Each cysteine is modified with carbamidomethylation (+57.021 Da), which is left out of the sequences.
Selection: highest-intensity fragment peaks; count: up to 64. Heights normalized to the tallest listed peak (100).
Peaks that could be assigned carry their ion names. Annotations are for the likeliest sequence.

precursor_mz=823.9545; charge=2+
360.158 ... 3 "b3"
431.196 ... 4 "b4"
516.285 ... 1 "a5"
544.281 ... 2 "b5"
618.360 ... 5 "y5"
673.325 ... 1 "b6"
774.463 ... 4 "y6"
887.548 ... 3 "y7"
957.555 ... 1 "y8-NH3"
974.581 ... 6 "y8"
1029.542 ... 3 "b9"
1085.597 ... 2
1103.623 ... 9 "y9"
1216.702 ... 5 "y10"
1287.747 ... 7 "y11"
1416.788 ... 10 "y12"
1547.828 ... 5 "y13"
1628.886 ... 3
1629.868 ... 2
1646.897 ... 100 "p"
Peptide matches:
* VMEALESIRPFLNK	0.99
Modified residues: none
Elemental formula: C74H123N19O21S
Theoretical neutral mass: 1645.8862 Da
Error: +5.0 ppm
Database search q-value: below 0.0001
Species: Chryseobacterium nematophagum
Stretches of unproven order: P10-K14

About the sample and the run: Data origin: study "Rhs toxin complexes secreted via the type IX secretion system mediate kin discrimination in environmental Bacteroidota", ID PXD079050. The sample analysed here came from Chryseobacterium nematophagum. The sample: material: culture supernatant (secreted proteins); time: overnight culture; extract: TCA precipitation. Enzymatic digestion was performed using trypsin. Source instrument: timsTOF HT.